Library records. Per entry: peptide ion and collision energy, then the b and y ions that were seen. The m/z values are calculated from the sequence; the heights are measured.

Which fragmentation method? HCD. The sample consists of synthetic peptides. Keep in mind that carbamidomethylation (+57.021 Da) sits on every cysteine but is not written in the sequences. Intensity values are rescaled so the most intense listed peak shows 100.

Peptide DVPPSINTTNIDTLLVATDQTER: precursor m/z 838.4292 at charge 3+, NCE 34
175.12, 45 y1
533.27, 24 y4
648.29, 22 y5
749.34, 66 y6
820.38, 100 y7
919.45, 94 y8
1032.53, 37 y9
1039.51, 16 b10

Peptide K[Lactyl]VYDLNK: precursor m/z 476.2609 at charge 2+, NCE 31
147.11, 30 y1
245.14, 1 y4^2
261.16, 27 y2
300.19, 30 b2
374.24, 26 y3
403.21, 1 b6^2
463.26, 8 b3
489.27, 20 y4
578.28, 11 b4
652.33, 100 y5
691.37, 4 b5
751.40, 36 y6
805.41, 1 b6

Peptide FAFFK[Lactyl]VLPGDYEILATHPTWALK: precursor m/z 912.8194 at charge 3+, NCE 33
147.11, 40 y1
219.11, 57 b2
331.23, 19 y3
366.18, 59 b3
715.41, 83 y6
852.47, 26 y7
906.47, 54 y16^2
953.52, 24 y8
963.01, 28 y17^2
1024.56, 100 y9
1137.64, 55 y10
1250.73, 23 y11
1379.77, 21 y12